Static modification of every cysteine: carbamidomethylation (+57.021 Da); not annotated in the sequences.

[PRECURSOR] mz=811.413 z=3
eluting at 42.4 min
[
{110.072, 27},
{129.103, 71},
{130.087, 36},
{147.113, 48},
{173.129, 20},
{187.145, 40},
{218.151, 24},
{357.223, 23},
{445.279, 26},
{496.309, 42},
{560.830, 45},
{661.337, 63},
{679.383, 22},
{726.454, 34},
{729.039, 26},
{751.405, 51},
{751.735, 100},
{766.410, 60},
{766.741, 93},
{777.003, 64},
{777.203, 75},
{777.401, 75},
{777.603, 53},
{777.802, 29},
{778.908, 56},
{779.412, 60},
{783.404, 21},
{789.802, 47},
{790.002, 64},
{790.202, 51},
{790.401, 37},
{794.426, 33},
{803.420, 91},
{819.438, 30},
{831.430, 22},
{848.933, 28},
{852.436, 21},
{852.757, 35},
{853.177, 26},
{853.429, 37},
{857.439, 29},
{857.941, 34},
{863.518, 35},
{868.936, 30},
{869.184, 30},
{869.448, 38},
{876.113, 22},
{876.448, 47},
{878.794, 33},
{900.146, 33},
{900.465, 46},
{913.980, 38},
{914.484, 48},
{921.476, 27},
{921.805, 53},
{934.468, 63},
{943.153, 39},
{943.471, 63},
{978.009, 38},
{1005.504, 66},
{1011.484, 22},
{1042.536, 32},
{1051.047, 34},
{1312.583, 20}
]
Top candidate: TRLELLHKEYEDEIDCLQK (prob. 0.90)
Formula: C105H170N28O36S
Monoisotopic mass: 2431.2053 Da
Bonds covered: 5 of 18
Protein: ORC ubiquitin ligase 1 (OBI1, Q5W0B1)
Position in protein: 90-108
Species: Homo sapiens
Annotated peaks:
[
{110.072, 27} (imm H),
{129.103, 71} (y1-H2O),
{130.087, 36} (y1-NH3),
{147.113, 48} (y1),
{173.129, 20} (?),
{187.145, 40} (?),
{218.151, 24} (?),
{357.223, 23} (?),
{445.279, 26} (?),
{496.309, 42} (b8^2),
{560.830, 45} (b9^2),
{661.337, 63} (?),
{679.383, 22} (?),
{726.454, 34} (b6),
{729.039, 26} (?),
{751.405, 51} (?),
{751.735, 100} (?),
{766.410, 60} (?),
{766.741, 93} (?),
{777.003, 64} (?),
{777.203, 75} (?),
{777.401, 75} (?),
{777.603, 53} (?),
{777.802, 29} (?),
{778.908, 56} (?),
{779.412, 60} (?),
{783.404, 21} (?),
{789.802, 47} (?),
{790.002, 64} (?),
{790.202, 51} (?),
{790.401, 37} (?),
{794.426, 33} (?),
{803.420, 91} (?),
{819.438, 30} (?),
{831.430, 22} (?),
{848.933, 28} (?),
{852.436, 21} (?),
{852.757, 35} (?),
{853.177, 26} (?),
{853.429, 37} (?),
{857.439, 29} (?),
{857.941, 34} (?),
{863.518, 35} (b7),
{868.936, 30} (?),
{869.184, 30} (?),
{869.448, 38} (?),
{876.113, 22} (?),
{876.448, 47} (b14-H2O^2),
{878.794, 33} (?),
{900.146, 33} (?),
{900.465, 46} (?),
{913.980, 38} (?),
{914.484, 48} (?),
{921.476, 27} (?),
{921.805, 53} (?),
{934.468, 63} (b15-NH3^2),
{943.153, 39} (?),
{943.471, 63} (?),
{978.009, 38} (?),
{1005.504, 66} (?),
{1011.484, 22} (?),
{1042.536, 32} (?),
{1051.047, 34} (?),
{1312.583, 20} (y10)
]

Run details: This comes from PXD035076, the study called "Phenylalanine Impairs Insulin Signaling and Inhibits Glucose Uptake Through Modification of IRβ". The sample comes from Homo sapiens. Experimental condition: strain: HepG2; material: cells; genotype: ectopic expression of FLAG-tagged insulin receptor; extract: anti-FLAG immunoprecipitation of insulin receptor, on-bead trypsin digest. For digestion, trypsin was used. Peptides were fragmented with HCD and the spectra were recorded on Orbitrap Fusion Lumos.